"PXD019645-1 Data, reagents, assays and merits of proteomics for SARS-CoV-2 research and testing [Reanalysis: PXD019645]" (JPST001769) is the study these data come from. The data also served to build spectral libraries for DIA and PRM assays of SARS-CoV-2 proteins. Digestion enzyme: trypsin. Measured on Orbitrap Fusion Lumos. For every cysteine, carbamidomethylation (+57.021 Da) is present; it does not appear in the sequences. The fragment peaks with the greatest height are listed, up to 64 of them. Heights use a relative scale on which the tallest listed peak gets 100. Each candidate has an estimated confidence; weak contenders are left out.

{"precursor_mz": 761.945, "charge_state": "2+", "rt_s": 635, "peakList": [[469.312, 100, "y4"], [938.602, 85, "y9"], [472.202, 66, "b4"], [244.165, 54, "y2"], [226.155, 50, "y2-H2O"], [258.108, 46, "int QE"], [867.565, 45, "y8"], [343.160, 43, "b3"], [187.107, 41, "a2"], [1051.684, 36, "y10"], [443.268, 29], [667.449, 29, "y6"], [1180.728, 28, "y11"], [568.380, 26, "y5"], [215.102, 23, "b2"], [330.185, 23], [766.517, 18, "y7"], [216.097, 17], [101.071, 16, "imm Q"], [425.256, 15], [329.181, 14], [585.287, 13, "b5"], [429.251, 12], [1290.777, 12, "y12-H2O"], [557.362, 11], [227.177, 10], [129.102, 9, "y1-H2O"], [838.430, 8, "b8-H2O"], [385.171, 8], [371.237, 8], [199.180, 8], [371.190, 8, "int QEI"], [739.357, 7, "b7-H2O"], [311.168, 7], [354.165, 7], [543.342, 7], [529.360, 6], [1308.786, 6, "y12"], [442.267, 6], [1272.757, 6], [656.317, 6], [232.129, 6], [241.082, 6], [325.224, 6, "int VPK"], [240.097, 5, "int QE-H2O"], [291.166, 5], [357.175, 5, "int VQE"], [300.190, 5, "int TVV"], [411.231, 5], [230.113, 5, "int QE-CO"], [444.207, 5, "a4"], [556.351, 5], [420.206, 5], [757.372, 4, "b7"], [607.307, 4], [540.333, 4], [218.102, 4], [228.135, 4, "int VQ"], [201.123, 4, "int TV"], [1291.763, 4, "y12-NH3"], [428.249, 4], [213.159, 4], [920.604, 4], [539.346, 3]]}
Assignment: DVQEIATVVVPKPK (0.99)
Matched intensity: 76%
Backbone bonds with an ion: 10 of 13
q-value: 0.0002
Precursor neutral mass: 1521.875 Da
Order not shown by the fragments: D1-V2, P11-K12, P13-K14